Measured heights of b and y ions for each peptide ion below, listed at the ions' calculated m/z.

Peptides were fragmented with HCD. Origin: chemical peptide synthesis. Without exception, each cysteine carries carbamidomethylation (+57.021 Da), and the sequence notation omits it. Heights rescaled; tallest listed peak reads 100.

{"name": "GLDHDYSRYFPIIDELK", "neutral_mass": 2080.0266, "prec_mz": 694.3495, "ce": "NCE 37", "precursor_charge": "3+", "peaks": [[147.11, 100, "y1"], [171.11, 24, "b2"], [260.20, 65, "y2"], [286.14, 5, "b3"], [389.24, 13, "y3"], [414.25, 4, "y7++"], [423.20, 14, "b4"], [472.71, 22, "b8++"], [504.27, 18, "y4"], [538.23, 22, "b5"], [554.25, 28, "b9++"], [569.31, 4, "y9++"], [617.35, 15, "y5"], [627.78, 79, "b10++"], [676.31, 60, "b11++"], [690.88, 2, "y11++"], [701.29, 6, "b6"], [730.43, 5, "y6"], [732.85, 33, "b12++"], [772.41, 7, "y12++"], [788.32, 3, "b7"], [789.39, 6, "b13++"], [827.49, 18, "y7"], [829.92, 10, "y13++"], [846.90, 22, "b14++"], [898.45, 5, "y14++"], [911.43, 2, "b15++"], [944.42, 4, "b8"], [955.97, 4, "y15++"], [974.56, 2, "y8"], [1107.49, 5, "b9"], [1137.62, 2, "y9"], [1254.55, 19, "b10"], [1464.69, 5, "b12"], [1692.80, 2, "b14"]]}

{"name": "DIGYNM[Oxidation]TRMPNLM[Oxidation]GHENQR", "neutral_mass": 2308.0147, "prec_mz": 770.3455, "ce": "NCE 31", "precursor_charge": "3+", "peaks": [[175.12, 40, "y1"], [229.12, 70, "b2"], [286.14, 80, "b3"], [342.16, 30, "y5++"], [370.68, 10, "y6++"], [417.22, 20, "y3"], [444.19, 15, "y7++"], [500.74, 15, "y8++"], [546.26, 20, "y4"], [683.32, 35, "y5"], [740.34, 90, "y6"], [749.85, 10, "y12++"], [800.38, 15, "y13++"], [873.90, 25, "y14++"], [882.39, 10, "b15++"], [887.38, 25, "y7"], [930.92, 50, "y15++"], [1000.46, 45, "y8"], [1012.45, 25, "y16++"], [1040.96, 100, "y17++"], [1098.47, 10, "b9"], [1342.60, 15, "y11"], [1422.65, 10, "b12"]]}

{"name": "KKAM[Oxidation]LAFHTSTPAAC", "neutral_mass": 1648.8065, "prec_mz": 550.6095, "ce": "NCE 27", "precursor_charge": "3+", "peaks": [[129.10, 5, "b2++"], [179.05, 100, "y1"], [250.09, 39, "y2"], [257.20, 1, "b2"], [418.18, 5, "y4"], [522.79, 3, "b9++"], [566.30, 3, "b10++"], [616.83, 20, "b11++"], [665.35, 4, "b12++"], [700.87, 62, "b13++"], [736.39, 66, "b14++"], [1232.65, 2, "b11"]]}

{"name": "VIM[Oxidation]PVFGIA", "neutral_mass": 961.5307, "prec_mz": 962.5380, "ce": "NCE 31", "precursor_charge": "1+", "peaks": [[213.16, 28, "b2"], [360.20, 100, "b3"], [407.23, 17, "y4"], [457.25, 12, "b4"], [556.32, 18, "b5"], [603.35, 61, "y6"], [703.38, 10, "b6"], [750.39, 5, "y7"], [760.41, 11, "b7"]]}

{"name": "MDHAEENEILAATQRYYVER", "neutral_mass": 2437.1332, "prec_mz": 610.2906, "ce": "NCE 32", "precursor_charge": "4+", "peaks": [[175.12, 9, "y1"], [384.13, 3, "b3"], [403.23, 1, "y3"], [414.15, 2, "b7++"], [455.17, 5, "b4"], [478.67, 5, "b8++"], [507.26, 1, "y7++"], [557.79, 5, "y8++"], [566.29, 2, "y4"], [584.21, 6, "b5"], [593.30, 21, "y9++"], [628.82, 60, "y10++"], [685.36, 100, "y11++"], [713.26, 5, "b6"], [729.36, 2, "y5"], [741.91, 15, "y12++"], [806.43, 3, "y13++"], [827.30, 9, "b7"], [956.34, 30, "b8"], [1069.43, 6, "b9"]]}